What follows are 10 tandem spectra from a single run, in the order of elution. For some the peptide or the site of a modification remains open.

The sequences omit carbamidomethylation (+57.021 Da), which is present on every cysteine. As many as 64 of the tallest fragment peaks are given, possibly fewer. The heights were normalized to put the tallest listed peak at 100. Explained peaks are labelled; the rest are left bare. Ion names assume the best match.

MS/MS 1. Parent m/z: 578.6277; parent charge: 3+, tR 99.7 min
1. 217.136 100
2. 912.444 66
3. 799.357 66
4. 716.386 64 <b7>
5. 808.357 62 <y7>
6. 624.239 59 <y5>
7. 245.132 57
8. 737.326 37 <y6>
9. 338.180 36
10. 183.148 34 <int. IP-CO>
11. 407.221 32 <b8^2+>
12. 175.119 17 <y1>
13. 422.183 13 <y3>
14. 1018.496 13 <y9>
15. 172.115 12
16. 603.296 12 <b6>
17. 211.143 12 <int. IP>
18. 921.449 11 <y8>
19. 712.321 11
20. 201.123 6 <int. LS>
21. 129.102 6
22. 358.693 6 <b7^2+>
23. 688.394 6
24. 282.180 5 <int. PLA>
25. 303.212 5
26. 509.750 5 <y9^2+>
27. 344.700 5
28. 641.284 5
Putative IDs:
1) HVHATGIPLALSDSCR [0.99]
Share of listed intensity explained: 51%
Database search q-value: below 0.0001
Taxon: Pseudomonas putida
Probably mixed in: MIISASTDYR, charge 2, m/z 578.79; its peaks: 245.132 b2, 338.180 y2, 641.284 y5, 712.321 y6, 799.357 y7, 912.444 y8

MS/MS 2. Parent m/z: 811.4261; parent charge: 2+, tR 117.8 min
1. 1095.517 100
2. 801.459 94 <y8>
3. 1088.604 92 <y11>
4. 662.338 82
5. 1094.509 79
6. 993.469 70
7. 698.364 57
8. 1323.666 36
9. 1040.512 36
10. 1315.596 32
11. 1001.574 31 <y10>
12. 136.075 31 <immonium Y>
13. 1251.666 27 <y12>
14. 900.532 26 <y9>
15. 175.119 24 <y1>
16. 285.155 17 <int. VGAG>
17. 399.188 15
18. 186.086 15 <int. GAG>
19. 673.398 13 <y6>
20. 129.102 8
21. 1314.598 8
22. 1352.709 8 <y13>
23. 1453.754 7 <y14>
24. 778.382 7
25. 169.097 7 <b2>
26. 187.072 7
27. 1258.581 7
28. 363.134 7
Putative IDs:
1) APTTYSTVGAGSQILR [0.90]
Share of listed intensity explained: 42%
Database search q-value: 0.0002
Taxon: Pseudomonas putida
Probably mixed in: SSMGYTGSATIEEMR, charge 2, m/z 810.35; its peaks: 363.134 b4, 993.469 y9, 1094.509 y10, 1314.598 y12

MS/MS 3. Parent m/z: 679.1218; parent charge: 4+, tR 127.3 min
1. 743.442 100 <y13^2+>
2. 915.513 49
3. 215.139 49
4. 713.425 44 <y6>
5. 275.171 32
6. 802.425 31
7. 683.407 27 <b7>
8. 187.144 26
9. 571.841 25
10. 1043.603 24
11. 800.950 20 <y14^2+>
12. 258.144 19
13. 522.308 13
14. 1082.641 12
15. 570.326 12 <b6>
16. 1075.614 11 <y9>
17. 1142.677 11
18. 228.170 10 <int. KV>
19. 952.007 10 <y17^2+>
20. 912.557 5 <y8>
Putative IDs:
1) VGDKVALQGNMDPTVLYAKPEAIRK [0.90]
Share of listed intensity explained: 45%
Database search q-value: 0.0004
Taxon: Pseudomonas putida

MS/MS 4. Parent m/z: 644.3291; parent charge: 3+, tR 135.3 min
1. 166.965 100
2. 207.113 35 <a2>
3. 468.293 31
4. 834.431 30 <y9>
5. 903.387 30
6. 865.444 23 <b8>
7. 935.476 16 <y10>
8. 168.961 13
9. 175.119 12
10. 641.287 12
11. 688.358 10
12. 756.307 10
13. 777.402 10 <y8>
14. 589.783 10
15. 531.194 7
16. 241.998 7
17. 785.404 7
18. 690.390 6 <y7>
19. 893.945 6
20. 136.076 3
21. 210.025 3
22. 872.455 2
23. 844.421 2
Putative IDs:
1) SFGNKFIAMTGSGNSTLAK [0.90]
Share of listed intensity explained: 31%
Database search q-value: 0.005
Taxon: Pseudomonas putida

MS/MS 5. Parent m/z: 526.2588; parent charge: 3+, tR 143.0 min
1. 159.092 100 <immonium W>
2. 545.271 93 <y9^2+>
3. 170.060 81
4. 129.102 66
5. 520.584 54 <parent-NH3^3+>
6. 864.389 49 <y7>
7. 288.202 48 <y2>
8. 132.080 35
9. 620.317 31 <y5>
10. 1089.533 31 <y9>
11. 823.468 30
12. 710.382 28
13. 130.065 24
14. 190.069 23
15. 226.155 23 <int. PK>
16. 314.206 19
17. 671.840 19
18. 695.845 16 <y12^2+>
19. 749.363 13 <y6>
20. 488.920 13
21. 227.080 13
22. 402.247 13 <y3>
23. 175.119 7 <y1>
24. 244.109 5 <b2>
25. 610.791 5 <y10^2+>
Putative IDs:
1) WGLMPKDESMNIR [0.99]
Share of listed intensity explained: 58%
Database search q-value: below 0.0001
Taxon: Pseudomonas putida

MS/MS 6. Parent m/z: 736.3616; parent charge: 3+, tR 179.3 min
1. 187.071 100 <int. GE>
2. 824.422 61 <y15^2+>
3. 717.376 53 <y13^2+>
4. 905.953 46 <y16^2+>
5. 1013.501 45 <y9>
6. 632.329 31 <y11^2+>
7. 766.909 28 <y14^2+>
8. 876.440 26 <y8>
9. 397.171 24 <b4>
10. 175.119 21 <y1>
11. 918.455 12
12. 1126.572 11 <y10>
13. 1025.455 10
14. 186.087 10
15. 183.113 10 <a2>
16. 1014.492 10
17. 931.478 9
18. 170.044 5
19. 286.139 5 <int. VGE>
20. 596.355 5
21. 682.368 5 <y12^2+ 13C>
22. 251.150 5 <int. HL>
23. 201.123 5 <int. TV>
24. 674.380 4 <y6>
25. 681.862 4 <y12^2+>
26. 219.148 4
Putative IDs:
1) [Gln->pyro-Glu]-QVGEYDVAVHLHSDVEATVR [0.99]
Share of listed intensity explained: 88%
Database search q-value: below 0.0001
Taxon: Pseudomonas putida

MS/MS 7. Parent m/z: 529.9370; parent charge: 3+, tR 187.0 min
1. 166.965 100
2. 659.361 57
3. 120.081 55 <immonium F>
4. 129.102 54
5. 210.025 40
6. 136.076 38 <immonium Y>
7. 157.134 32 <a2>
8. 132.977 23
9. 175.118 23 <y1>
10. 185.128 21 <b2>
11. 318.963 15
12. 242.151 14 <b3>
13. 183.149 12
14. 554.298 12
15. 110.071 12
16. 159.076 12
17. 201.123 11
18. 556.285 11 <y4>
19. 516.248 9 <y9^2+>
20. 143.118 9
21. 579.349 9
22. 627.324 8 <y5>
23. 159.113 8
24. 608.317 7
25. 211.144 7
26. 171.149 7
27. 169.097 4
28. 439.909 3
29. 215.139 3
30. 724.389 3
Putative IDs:
1) ALGFPAPGSYAFYAR [0.90]
Share of listed intensity explained: 34%
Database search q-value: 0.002
Taxon: Pseudomonas putida

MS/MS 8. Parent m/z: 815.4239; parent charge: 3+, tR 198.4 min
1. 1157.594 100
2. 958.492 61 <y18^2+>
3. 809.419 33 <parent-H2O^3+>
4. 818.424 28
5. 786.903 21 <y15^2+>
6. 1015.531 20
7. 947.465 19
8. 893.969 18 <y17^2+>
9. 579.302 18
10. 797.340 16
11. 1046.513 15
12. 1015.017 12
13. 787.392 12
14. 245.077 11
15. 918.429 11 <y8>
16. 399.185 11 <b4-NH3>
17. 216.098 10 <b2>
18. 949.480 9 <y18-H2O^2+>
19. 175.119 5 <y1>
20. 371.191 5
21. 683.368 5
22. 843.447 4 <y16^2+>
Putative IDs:
1) QSSLIETLAGLDAVKVNNAESER [0.90]
Share of listed intensity explained: 41%
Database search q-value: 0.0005
Taxon: Pseudomonas putida

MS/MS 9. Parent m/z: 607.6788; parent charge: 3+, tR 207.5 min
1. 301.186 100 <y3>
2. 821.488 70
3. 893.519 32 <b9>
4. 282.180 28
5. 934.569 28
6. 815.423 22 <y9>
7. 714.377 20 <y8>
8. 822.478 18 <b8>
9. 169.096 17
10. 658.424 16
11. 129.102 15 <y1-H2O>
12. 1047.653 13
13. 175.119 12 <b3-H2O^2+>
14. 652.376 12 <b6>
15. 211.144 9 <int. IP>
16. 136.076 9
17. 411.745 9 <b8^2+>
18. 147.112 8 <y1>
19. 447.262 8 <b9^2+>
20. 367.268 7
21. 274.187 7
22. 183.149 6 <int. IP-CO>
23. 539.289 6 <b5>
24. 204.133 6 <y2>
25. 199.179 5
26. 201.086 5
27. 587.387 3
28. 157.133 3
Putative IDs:
1) LRPGDILGALTGDAGIPGK [0.50]
2) LRPGDILGALTGDAGLPGK [0.50]
Probably mixed in: APLIYALSVIR, charge 2, m/z 608.38; its peaks: 169.096 b2, 282.180 b3, 587.387 y5, 658.424 y6, 821.488 y7, 934.569 y8, 1047.653 y9

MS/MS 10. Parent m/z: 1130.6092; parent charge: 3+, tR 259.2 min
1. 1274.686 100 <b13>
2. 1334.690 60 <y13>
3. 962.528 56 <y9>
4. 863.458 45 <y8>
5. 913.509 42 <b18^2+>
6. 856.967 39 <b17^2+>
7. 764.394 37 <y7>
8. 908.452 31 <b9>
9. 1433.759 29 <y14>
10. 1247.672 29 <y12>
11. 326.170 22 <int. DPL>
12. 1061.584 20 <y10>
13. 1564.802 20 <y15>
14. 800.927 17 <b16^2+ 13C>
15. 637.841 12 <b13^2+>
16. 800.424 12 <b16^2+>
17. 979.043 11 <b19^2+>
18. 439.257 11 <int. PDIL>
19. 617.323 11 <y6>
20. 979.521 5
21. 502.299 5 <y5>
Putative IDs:
1) RLGASPNPDPLGVPDILLMVSDAVVVFDNLAGK [0.90]
Share of listed intensity explained: 99%
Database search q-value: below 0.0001
Taxon: Pseudomonas putida

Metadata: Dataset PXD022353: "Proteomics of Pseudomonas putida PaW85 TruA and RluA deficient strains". This sample is of Pseudomonas putida KT2440 origin. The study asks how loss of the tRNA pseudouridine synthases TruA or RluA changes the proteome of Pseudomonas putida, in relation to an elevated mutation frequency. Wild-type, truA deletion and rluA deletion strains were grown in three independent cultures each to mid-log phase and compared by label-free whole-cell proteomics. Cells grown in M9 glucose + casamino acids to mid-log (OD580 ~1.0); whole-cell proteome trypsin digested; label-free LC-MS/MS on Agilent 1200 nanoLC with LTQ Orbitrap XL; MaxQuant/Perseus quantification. Sample details: strain: PaW85 (KT2440 isogenic); material: whole cells; genotype: wild type; medium: M9 glucose + casamino acids; time: mid-log phase. Digestion protease: trypsin. Data acquired on LTQ Orbitrap XL.